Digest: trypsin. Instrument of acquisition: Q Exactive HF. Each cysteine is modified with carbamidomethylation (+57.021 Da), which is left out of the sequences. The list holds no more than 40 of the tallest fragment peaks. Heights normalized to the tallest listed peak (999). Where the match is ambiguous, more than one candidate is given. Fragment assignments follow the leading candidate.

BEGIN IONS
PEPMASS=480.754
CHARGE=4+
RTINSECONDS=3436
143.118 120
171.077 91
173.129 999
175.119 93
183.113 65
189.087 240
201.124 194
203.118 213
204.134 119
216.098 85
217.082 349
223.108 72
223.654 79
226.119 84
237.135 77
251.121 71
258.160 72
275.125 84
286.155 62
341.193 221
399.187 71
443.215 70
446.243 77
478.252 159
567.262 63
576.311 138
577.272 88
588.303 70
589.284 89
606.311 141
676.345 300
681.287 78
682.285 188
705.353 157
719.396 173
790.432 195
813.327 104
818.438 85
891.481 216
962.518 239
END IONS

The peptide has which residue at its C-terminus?
Residue: lysine (K).

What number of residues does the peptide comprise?
It contains 19 residues.

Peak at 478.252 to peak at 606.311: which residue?
The gap equals 128.059 and corresponds to glutamine (Q), which has a residue mass of 128.059.

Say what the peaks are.
173.129 a2; 217.082 int SE; 189.087 int SE-28; 962.518 y9; 341.193 y3; 891.481 y8; 790.432 y7; 201.124 b2; 719.396 y6; 478.252 y4; 606.311 y5; 204.134 y2; 589.284 y5-17; 216.098 int NT; 275.125 int HH; 446.243 y8^2; 399.187 b4-18; 183.113 b2-18

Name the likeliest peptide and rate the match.
SLSEVNTGGIATAIQHHGK (confidence 99%)

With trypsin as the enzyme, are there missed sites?
None.

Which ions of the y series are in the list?
y2, y3, y4, y5, y6, y7, y8 and y9.